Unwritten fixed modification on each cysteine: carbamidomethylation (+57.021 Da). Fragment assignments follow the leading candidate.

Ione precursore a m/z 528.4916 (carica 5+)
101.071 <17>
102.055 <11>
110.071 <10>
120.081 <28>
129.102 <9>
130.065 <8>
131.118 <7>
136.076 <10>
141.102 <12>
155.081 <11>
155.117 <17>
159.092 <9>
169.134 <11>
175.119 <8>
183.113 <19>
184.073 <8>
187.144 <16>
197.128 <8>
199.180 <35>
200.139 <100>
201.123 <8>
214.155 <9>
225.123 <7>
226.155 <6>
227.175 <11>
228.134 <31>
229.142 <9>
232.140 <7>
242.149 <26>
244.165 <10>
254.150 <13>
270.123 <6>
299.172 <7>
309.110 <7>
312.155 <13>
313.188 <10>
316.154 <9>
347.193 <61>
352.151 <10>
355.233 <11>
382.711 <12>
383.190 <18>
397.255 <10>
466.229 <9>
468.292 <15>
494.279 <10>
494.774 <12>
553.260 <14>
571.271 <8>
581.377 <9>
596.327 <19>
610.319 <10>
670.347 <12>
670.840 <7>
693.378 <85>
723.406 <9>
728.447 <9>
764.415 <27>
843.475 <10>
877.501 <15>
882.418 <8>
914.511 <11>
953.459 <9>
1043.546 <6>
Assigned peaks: 175.119 is y1 +R, 232.140 is y2 +G, 596.327 is y6, 693.378 is y7 +P, 347.193 is y7^2+, 764.415 is y8 +A, 382.711 is y8^2+, 877.501 is y9 +L, 228.134 is b2 +NI, 610.319 is b6, 494.774 is y10-NH3^2+, 200.139 is a2, 155.081 is int(PG), 169.134 is int(PV-CO), 197.128 is int(PV), 199.180 is int(LL-CO), 214.155 is int(LQ-CO), 227.175 is int(LL), 242.149 is int(LQ), 254.150 is int(PGV), 299.172 is int(ALN), 312.155 is int(PVD), 313.188 is int(QLA), 355.233 is int(LLQ), 383.190 is int(PGVE), 571.271 is int(PGVETS), 101.071 is imm(Q), 102.055 is imm(E), 110.071 is imm(H)
Peptide call: NIPGVETSPVDALNLLQLAPGGHLGR
Estimated probability: 90%
Formula: C116H192N34O36; Theoretical neutral mass: 2637.4238 Da; Precursor error: -0.8 ppm; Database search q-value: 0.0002; From protein: 60S ribosomal protein L4-A (NCU03757, Q1K7B7); Measured neutral mass: 2637.422 Da; Order not shown by the fragments: N1-I2, P3-E6, T7-Q17, G21-L24

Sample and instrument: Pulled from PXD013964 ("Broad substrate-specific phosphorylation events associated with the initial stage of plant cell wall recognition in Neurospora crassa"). The sample was obtained from Neurospora crassa. Experimental condition: strain: FGSC 2489; genotype: wild type; medium: Vogel's salts, pre-grown on 2% sucrose; treatment: glucomannodextrins; dose: 2 mM; time: 2 minute. The digestion used trypsin. Acquisition was done on Q Exactive.